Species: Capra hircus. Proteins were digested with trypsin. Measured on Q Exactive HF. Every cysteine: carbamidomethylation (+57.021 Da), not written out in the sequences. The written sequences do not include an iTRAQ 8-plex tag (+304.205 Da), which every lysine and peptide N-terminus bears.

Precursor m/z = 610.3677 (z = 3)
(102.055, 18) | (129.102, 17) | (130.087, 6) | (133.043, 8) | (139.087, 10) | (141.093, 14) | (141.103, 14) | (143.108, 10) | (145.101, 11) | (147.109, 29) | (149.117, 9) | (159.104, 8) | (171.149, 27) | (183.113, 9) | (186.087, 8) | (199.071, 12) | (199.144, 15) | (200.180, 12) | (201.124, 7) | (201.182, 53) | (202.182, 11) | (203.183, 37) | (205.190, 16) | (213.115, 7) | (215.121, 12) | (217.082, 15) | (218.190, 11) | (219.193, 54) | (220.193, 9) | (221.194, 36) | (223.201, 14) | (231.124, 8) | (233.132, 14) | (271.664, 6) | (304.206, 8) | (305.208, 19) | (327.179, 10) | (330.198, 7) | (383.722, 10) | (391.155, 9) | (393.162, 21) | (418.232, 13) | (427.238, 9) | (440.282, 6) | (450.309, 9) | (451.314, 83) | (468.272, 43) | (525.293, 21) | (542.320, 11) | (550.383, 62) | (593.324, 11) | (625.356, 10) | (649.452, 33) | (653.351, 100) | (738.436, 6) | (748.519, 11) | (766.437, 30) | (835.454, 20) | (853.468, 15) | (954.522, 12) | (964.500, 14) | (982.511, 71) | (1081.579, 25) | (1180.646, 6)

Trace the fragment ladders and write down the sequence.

For precursor m/z 610.3677 and charge 3+: neutral mass 1828.081 Da.

Here is the y series, read from the C-terminus and starting from water plus a proton (19.018):
y1 451.314: +432.296 = K(+304.21)
y2 550.383: +99.069 = V
y3 649.452: +99.069 = V
y4 748.519: +99.067 = V
Step from the final y ion to the whole peptide (MH+): 1080.57 = a gap, not read here

b ions in order from the N-terminus, measured from a proton (1.007):
b1 468.272: +467.265 = Y with the terminal +304.21
b2 525.293: +57.021 = G
b3 653.351: +128.058 = Q
b4 766.437: +113.086 = L/I
b5 853.468: +87.031 = S
b6 982.511: +129.043 = E
b7 1081.579: +99.068 = V
b8 1180.646: +99.067 = V
How far from the last b ion to MH+ minus water? 630.43 = a gap, not read here

Sequence matched: YGQISEVVVVK (theoretical mass 1828.092 Da). The steps do not tell L from I, so the letters chosen there are not shown by the ladders.

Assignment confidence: almost certain, 99%
Labelled peaks:
* 102.055 = E immonium
* 171.149 = internal VV-CO
* 183.113 = internal IS-H2O
* 186.087 = internal GQ
* 199.071 = internal SE-H2O
* 199.144 = internal VV
* 201.124 = internal IS
* 217.082 = internal SE
* 440.282 = a1
* 451.314 = y1
* 468.272 = b1
* 525.293 = b2
* 550.383 = y2
* 625.356 = a3
* 649.452 = y3
* 653.351 = b3
* 738.436 = a4
* 748.519 = y4
* 766.437 = b4
* 835.454 = b5-H2O
* 853.468 = b5
* 964.500 = b6-H2O
* 982.511 = b6
* 1081.579 = b7
* 1180.646 = b8